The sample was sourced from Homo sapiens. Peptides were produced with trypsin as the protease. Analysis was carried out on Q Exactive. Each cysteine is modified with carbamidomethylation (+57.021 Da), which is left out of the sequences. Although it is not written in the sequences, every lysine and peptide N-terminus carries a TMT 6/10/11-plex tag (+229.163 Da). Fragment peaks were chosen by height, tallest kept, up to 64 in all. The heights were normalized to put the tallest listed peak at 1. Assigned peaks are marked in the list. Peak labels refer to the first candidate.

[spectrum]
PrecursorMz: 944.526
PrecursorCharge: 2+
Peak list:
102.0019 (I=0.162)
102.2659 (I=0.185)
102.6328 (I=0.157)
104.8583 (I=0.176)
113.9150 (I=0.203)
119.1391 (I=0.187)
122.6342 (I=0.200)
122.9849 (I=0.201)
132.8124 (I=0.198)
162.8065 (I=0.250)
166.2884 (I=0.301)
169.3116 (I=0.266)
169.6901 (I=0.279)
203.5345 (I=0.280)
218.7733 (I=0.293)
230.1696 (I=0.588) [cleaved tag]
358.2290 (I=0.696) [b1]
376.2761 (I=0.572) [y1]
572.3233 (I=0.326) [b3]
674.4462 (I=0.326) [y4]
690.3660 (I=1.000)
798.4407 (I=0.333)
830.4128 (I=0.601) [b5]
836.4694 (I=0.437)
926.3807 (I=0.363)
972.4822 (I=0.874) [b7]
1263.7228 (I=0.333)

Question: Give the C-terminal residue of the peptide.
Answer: Lysine, symbol K.

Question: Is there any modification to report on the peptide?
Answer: No, none to report.

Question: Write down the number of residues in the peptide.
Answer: Number of residues: 13.

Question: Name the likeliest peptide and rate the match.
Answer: {"QVDEEAALEQAVK": 0.99}

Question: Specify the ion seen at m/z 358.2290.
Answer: What appears at m/z 358.2290 is b1, namely the first residue (Q), charge 1+.

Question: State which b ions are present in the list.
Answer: b1, b3, b5 and b7.

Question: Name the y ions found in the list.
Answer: y1 and y4.